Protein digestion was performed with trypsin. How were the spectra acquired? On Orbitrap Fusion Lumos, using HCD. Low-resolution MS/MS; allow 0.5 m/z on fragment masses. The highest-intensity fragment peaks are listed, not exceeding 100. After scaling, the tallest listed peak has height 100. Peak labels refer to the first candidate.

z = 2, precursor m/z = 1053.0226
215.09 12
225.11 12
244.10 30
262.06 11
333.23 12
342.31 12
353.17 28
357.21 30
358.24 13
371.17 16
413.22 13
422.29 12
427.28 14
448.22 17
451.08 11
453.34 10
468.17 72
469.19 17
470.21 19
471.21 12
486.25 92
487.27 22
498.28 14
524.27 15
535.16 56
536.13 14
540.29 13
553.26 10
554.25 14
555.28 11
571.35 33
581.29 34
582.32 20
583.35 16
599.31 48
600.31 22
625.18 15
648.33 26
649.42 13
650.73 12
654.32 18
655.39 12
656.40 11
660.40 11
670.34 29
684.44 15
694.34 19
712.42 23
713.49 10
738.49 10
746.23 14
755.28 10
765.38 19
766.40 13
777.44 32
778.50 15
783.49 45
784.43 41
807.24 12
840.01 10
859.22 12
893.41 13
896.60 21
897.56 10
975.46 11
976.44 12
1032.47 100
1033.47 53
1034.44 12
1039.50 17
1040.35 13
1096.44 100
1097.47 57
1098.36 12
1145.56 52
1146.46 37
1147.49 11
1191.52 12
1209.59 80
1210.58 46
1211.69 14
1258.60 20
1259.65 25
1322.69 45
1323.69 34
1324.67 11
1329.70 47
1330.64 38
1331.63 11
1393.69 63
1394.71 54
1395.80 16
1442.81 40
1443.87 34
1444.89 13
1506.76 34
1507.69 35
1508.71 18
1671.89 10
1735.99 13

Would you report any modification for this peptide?
Yes. Mods: oxidation on M11.

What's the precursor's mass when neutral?
Neutral mass: 2104.031 Da; formula: (m/z − 1.00728) × 2.

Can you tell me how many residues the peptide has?
19 residues.

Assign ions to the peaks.
y2 262.06
y3 333.23
y4 448.22
y5 535.16
y6 648.33
y7 777.44
y9 1039.50
y10 1096.44
y11 1209.59
y12 1322.69
y13 1393.69
y14 1506.76
b3 371.17
b4 486.25
b5 599.31
b6 712.42
b7 783.49
b8 896.60
y11-18 1191.52
b2-18 225.11
b3-18 353.17
b4-18 468.17
b5-18 581.29
b6-18 694.34
b7-18 765.38
a2 215.09
a5 571.35
a6 684.44
b4 iso1 487.27
y5 iso1 536.13
b5 iso1 600.31
y6 iso1 649.42
b6 iso1 713.49
y7 iso1 778.50
b8 iso1 897.56
y9 iso1 1040.35
y10 iso1 1097.47
y11 iso1 1210.58
y12 iso1 1323.69
y13 iso1 1394.71
y14 iso1 1507.69

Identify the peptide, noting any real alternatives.
ELQDIIAILGM[Oxidation]DELSDADK
Match probability: 99%

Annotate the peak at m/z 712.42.
m/z 712.42 is assigned as b6, that is, the first 6 residues (ELQDII), charge 1+.